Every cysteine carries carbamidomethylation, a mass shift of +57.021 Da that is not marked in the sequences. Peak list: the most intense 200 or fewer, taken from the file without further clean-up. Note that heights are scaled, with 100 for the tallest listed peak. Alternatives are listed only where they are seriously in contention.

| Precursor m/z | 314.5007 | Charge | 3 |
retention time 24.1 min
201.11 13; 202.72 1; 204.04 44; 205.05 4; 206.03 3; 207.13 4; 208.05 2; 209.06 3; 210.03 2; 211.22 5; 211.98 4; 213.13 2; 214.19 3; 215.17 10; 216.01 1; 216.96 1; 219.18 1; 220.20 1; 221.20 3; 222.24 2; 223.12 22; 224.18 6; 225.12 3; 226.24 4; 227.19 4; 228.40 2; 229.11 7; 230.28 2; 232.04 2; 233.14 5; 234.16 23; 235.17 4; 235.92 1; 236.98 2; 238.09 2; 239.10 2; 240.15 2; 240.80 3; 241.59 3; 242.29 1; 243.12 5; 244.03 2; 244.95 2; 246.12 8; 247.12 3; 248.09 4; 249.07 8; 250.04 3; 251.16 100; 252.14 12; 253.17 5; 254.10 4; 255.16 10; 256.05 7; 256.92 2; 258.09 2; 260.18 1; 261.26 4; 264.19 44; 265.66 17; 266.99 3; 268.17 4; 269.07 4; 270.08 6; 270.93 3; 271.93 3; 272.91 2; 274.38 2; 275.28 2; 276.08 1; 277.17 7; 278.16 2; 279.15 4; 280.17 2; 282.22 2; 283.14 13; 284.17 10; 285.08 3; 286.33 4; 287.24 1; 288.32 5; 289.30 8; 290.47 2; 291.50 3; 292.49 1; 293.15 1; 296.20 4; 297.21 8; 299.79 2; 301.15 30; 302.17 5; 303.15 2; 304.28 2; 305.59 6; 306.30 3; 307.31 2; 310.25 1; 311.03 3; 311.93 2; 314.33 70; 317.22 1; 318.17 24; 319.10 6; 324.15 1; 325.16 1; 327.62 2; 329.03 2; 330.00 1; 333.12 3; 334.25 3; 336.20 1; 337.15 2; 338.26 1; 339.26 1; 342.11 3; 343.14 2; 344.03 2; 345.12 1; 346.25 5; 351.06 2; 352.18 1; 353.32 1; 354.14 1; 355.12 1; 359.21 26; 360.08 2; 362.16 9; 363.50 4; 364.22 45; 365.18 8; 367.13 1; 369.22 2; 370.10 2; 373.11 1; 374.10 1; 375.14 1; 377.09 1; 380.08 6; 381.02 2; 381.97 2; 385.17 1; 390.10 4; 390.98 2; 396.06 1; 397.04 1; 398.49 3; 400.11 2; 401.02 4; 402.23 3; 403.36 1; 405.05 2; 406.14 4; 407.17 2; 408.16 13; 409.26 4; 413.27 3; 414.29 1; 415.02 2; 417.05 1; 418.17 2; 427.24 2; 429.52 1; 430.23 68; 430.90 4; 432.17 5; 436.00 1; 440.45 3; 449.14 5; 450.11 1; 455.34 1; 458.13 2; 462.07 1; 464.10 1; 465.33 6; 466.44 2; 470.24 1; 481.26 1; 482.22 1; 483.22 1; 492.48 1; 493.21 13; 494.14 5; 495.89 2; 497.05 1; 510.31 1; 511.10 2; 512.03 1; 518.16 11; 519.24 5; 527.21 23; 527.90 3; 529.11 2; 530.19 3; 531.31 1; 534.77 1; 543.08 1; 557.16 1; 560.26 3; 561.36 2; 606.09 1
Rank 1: LHLEMNGK (98%)
PTMs: none | Molecular formula: C40H68N12O12S | Theoretical neutral mass: 940.4800 Da | Mass error: +0.2 ppm | Matched intensity: 26% | Cleavages seen: 5 of 7 | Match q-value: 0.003 | From protein: Protein-arginine kinase (mcsB, P37570) | Location: 349-356 | Species: Bacillus subtilis
Peak annotations: 204.04 [y(2)+], 223.12 [a(2)+], 251.16 [b(2)+], 301.15 [y(3)-NH3+], 318.17 [y(3)+], 364.22 [b(3)+], 365.18 [b(3)+ 13C], 493.21 [b(4)+], 494.14 [b(4)+ 13C]

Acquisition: The analysed material came from Bacillus subtilis subsp. subtilis NCIB 3610 = ATCC 6051 = DSM 10. Proteolysis: trypsin. Fragmentation technique: HCD. Fragment masses are of low resolution, good to about 0.5 m/z.